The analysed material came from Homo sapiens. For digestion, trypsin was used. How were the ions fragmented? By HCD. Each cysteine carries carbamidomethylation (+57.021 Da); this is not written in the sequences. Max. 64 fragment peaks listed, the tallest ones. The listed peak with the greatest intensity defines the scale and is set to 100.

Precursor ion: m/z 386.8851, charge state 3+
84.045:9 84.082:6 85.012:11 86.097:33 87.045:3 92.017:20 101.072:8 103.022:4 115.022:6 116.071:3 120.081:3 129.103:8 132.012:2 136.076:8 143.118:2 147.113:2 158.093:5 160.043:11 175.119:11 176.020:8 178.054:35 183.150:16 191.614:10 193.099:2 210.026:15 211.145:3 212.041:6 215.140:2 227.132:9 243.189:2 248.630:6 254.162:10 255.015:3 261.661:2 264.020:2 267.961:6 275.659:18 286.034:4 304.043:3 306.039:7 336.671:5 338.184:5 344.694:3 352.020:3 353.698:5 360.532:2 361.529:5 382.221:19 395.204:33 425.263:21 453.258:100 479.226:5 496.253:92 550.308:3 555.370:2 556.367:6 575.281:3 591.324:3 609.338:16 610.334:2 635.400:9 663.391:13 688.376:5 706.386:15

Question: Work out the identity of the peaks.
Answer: 84.045: Q-NH3 immonium, 86.097: L/I immonium, 101.072: Q immonium, 136.076: Y immonium, 158.093: y1-NH3, 175.119: y1, 183.150: internal PI-CO, 191.614: b3^2, 211.145: internal PI, 215.140: internal IT, 227.132: b4^2, 248.630: y4^2, 254.162: b2, 275.659: b5^2, 338.184: y2, 344.694: y6-H2O^2, 353.698: y6^2, 382.221: b3, 395.204: y3, 425.263: a4, 453.258: b4, 479.226: y4-NH3, 496.253: y4, 550.308: b5, 591.324: y5-H2O, 609.338: y5, 635.400: a6, 663.391: b6, 688.376: y6-H2O, 706.386: y6

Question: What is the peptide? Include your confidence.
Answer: RPQAPITGYR [confident]

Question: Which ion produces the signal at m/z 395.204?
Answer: The ion y3 gives the peak at m/z 395.204; it corresponds to the last 3 residues (GYR), charge 1+.